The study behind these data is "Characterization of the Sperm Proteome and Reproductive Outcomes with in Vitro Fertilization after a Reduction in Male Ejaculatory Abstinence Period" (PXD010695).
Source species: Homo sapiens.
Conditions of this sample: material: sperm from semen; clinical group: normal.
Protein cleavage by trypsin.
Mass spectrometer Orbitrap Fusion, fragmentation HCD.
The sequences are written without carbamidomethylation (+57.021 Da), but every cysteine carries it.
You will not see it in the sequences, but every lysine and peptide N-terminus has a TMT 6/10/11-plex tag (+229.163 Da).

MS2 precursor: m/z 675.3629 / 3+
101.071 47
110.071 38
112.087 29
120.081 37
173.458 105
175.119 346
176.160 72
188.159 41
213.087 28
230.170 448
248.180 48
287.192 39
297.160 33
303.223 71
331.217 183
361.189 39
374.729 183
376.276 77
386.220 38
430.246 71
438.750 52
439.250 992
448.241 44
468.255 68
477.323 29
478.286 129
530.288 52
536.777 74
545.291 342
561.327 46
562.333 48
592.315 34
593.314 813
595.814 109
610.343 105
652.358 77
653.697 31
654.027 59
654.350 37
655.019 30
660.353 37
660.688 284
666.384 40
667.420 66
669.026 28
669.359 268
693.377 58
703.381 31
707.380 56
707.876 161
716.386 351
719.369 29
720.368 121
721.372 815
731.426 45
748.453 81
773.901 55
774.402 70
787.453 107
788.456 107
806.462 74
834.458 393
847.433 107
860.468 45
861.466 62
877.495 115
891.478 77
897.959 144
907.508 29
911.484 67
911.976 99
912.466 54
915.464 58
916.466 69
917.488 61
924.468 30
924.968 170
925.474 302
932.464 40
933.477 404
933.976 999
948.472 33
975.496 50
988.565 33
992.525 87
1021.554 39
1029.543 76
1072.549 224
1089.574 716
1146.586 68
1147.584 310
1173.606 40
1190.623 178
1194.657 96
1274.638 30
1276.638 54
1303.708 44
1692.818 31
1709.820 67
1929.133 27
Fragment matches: immonium Q (101.071); immonium R-NH3 (112.087); immonium F (120.081); y1 (175.119); int PD (213.087); intact tag (230.170); a1 (303.223); b1 (331.217); y4^2+ (374.729); y5-H2O^2+ (430.246); y5^2+ (439.250); b2 (478.286); y7-NH3^2+ (536.777); y7^2+ (545.291); b3 (593.314); y8^2+ (595.814); y9^2+ (652.358); prec-H2O^3+ (669.359); a4 (693.377); int ESKE (703.381); y10-H2O^2+ (707.380); y10-NH3^2+ (707.876); y10^2+ (716.386); b4 (721.372); y4-NH3 (731.426); y4 (748.453); y11^2+ (773.901); y11^2+ isotope (774.402); a5 (806.462); b5 (834.458); y12^2+ (847.433); y5-NH3 (860.468); y5 (877.495); int PDESKE (915.464); b6-H2O (917.488); y6-NH3 (975.496); y6 (992.525); y7-NH3 (1072.549); y7 (1089.574); b8 (1147.584); y8-NH3 (1173.606); y8 (1190.623); b9 (1276.638); y9 (1303.708)
Call: TFDQLTPDESKER
Assignment confidence: 0.99
Mods: only the fixed ones
Formula: C82[13C]8H144N20[15N]2O30
Monoisotopic mass: 2023.0628 Da
Mass error: +2.0 ppm
Share of listed intensity explained: 63%
Protein's organism: Homo sapiens
Order not shown by the fragments: S10-E12